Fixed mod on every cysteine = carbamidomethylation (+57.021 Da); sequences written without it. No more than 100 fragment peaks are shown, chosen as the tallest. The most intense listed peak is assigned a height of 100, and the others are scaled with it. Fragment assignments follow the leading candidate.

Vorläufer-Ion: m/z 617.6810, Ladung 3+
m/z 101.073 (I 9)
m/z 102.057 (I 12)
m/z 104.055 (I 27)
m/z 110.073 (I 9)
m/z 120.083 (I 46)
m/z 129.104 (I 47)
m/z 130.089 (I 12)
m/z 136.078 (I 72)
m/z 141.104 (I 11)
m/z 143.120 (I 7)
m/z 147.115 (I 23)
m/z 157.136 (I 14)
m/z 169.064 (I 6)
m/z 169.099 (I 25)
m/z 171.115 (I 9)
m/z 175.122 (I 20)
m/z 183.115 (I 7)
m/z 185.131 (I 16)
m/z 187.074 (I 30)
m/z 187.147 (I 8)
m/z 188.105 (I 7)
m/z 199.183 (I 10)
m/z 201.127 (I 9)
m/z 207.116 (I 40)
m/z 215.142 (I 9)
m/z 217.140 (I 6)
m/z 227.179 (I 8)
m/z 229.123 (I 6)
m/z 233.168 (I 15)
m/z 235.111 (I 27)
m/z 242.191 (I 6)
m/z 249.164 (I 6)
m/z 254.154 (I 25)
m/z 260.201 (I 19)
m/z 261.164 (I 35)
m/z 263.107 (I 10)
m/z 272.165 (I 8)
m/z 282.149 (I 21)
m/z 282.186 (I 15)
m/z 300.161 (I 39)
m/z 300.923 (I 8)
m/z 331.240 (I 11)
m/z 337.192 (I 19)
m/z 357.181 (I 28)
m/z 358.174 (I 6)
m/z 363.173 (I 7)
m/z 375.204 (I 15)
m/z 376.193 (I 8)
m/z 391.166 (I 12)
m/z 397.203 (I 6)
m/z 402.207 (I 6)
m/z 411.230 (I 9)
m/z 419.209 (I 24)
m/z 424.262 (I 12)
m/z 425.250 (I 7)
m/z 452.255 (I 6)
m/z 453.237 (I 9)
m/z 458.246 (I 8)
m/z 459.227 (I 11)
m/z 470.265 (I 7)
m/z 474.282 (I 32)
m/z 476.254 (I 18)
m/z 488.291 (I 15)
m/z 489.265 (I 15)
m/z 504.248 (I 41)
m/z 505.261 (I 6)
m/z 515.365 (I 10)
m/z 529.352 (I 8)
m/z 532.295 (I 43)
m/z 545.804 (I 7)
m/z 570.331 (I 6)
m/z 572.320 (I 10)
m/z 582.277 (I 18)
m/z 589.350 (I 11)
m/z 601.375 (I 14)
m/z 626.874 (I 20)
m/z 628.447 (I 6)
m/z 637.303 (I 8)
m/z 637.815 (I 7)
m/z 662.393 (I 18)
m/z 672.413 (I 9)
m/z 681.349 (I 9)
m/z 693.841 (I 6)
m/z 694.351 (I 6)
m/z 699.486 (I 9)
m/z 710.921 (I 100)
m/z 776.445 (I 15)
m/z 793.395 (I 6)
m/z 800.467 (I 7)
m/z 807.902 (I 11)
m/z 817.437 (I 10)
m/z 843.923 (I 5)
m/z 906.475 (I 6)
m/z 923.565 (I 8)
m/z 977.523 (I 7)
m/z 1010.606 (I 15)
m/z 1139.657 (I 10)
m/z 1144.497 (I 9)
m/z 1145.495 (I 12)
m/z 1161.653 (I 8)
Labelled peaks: y1 at 147.115, y2 at 260.201, y3 at 331.240, y5 at 515.365, y6 at 628.447, y7 at 699.486, y9 at 923.565, y10 at 1010.606, y11 at 1139.657, y11++ at 570.331, y12++ at 626.874, y13++ at 662.393, y14++ at 710.921, y15++ at 776.445, b2 at 187.074, b3 at 300.161, y1-H2O at 129.104, y1-NH3 at 130.089, y2-H2O at 242.191, b2-H2O at 169.064, b3-H2O at 282.149, a1 at 102.057, a3 at 272.165, int PAL at 282.186, int PALE at 411.230, imm. M at 104.055, imm. H at 110.073
Best match: EGIMPALESSHAIALALK (0.99)
Elemental formula: C82H139N21O25S
Calculated mass: 1849.9972 Da
Intensity explained: 33%
Cleavages seen: 14 of 17
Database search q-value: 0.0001
Protein: Tryptophan synthase beta chain (trpB, A0A1D2K6U1)

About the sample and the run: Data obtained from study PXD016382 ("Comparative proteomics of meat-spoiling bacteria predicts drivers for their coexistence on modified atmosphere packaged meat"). Conditions of this sample: material: bacterial cells; medium: meat simulation medium; time: exponential growth phase. Proteins were subjected to digestion with trypsin. Which instrument and fragmentation? Q Exactive HF-X and HCD.